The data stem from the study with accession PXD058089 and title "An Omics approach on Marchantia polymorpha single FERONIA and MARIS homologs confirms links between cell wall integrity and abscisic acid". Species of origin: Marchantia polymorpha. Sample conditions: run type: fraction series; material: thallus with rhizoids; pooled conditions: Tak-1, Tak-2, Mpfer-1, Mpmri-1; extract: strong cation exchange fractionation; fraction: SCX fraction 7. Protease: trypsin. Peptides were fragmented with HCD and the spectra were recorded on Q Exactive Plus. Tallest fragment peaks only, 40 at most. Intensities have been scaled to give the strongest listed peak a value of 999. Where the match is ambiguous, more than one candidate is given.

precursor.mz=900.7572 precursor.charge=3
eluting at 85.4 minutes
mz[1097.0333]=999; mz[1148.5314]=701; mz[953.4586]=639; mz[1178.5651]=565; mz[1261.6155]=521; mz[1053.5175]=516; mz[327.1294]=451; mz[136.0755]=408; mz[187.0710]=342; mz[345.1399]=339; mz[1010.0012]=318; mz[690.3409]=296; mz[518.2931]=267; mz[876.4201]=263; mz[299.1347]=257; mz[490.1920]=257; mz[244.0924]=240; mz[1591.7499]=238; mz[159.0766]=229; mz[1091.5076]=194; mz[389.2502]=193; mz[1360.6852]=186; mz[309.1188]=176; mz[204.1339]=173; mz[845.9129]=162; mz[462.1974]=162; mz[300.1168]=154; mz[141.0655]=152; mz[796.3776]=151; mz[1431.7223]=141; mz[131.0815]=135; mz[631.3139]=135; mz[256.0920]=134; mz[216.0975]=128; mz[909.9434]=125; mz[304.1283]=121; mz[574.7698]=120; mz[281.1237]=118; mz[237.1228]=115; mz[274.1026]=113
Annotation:
204.1339	y2
389.2502	y4
518.2931	y5
690.3409	y7
876.4201	y8
1091.5076	y10
1148.5314	y11
574.7698	y11 2+
1261.6155	y12
631.3139	y12 2+
1360.6852	y13
1431.7223	y14
1591.7499	y15
796.3776	y15 2+
845.9129	y16 2+
909.9434	y17 2+
953.4586	y18 2+
1010.0012	y19 2+
1053.5175	y20 2+
1097.0333	y21 2+
1178.5651	y22 2+
187.0710	b2
244.0924	b3
345.1399	b4
327.1294	b4-H2O
490.1920	b5-H2O
159.0766	a2
216.0975	a3
256.0920	internal DGT-H2O
274.1026	internal DGT
136.0755	imm. Y
Peptide matches:
  ADGTYSSLSQVC[Carbamidomethyl]AVLGSQWGDEGKGK | 99%
Modifications: carbamidomethylation on C12 | Error: +0.0 ppm | Matched intensity: 87% | Bond coverage: 20 of 25 | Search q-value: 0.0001 | Source protein: Adenylosuccinate synthetase, chloroplastic (PURA, A0A176VFQ6)